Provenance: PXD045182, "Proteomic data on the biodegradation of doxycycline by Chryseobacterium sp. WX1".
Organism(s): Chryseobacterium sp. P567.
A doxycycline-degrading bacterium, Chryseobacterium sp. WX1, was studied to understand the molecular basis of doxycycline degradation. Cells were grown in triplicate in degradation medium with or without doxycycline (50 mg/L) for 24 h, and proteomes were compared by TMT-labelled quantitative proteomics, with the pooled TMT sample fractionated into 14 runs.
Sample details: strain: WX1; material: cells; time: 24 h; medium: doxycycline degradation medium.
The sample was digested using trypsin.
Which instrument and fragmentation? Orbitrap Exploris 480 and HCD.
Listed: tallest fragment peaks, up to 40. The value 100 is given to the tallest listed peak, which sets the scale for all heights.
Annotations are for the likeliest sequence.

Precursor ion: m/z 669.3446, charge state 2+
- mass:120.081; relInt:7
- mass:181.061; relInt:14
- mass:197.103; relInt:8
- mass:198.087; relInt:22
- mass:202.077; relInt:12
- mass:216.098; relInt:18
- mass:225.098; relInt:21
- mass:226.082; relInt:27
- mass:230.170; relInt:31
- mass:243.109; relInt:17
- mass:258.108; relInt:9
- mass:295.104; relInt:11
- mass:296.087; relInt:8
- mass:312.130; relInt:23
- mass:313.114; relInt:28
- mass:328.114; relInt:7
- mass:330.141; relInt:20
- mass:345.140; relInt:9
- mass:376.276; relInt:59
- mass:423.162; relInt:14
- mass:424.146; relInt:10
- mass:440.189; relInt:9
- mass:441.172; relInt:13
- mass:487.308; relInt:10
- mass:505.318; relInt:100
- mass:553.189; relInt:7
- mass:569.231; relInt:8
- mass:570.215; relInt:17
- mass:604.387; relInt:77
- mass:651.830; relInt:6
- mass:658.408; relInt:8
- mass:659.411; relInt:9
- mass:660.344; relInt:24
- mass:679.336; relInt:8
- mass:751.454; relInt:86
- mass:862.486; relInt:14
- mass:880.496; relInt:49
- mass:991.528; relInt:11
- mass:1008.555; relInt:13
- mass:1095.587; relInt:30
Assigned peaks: y1 = 376.276; y2 = 505.318; y3 = 604.387; y4 = 751.454; y5 = 880.496; y6 = 1008.555; y7 = 1095.587; b2 = 243.109; b3 = 330.141; y2-H2O = 487.308; y5-H2O = 862.486; y6-NH3 = 991.528; b2-H2O = 225.098; b2-NH3 = 226.082; b3-H2O = 312.130; b3-NH3 = 313.114; b4-H2O = 440.189; b4-NH3 = 441.172; b5-H2O = 569.231; b5-NH3 = 570.215; precursor-H2O^2 = 660.344; internal SQ-H2O = 198.087; internal SQ = 216.098; internal QE = 258.108; internal SQE = 345.140; imm. F = 120.081; tag ion = 230.170
Candidates:
1. QNSQEFVEK(tmt) (prob. 0.90)
PTMs: a TMT 6/10/11-plex tag on K9
Molecular formula: C55[13C]4H93N14[15N]O20
Calculated mass: 1336.6826 Da
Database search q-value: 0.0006
Source protein: Cyclic-phosphate processing Receiver domain-containing protein (EU348_14580, A0A411DPP4)
Location: 69-77
Neutral mass: 1336.675 Da